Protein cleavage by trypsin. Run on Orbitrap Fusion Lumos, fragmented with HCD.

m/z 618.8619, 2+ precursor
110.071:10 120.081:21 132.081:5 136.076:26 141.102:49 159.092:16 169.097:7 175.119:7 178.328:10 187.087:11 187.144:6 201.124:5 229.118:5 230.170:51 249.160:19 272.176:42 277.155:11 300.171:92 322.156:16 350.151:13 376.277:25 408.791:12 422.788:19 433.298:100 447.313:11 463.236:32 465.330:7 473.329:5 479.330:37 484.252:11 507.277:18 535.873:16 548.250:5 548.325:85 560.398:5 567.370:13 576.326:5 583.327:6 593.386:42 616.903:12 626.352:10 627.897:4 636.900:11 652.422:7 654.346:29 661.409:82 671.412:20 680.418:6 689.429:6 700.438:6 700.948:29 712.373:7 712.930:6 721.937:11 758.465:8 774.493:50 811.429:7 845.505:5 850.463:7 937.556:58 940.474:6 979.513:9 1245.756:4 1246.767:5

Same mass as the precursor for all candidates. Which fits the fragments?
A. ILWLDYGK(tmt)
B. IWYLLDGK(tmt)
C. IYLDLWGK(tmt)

IWYLLDGK(tmt), listed as B.

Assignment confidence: very high
Peak identities: 136.076 [imm. Y], 159.092 [imm. W], 201.124 [LD-CO internal], 229.118 [LD internal], 230.170 [intact tag], 249.160 [YL-CO internal], 272.176 [a2], 277.155 [YL internal], 300.171 [b2], 322.156 [WY-CO internal], 350.151 [WY internal], 376.277 [y1], 433.298 [y2], 463.236 [b3], 548.325 [y3], 661.409 [y4], 774.493 [y5], 937.556 [y6]